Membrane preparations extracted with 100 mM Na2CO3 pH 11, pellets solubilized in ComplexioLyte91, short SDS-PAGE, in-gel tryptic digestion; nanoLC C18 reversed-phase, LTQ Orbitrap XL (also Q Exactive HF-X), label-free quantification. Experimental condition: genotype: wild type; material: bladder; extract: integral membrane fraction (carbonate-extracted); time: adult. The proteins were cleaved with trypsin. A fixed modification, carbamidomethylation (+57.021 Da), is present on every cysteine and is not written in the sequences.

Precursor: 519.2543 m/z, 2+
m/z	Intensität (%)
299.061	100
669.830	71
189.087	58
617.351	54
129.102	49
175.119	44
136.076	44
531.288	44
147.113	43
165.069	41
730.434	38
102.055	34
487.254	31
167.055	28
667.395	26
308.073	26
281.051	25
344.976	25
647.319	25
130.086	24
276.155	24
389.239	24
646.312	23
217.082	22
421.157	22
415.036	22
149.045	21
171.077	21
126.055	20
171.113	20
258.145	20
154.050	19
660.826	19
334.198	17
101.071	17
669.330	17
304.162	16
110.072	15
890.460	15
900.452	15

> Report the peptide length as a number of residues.
8 residues in total.

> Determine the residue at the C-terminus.
K, that is, lysine.

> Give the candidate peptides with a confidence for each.
M[Oxidation]CLVEIEK [0.99]

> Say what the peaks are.
mz,ion
102.055,imm. E
129.102,y1-H2O
130.086,y1-NH3
147.113,y1
258.145,y2-H2O
276.155,y2
308.073,b2
389.239,y3
421.157,b3
487.254,p-CH4SO(2+)
617.351,y5
730.434,y6
890.460,y7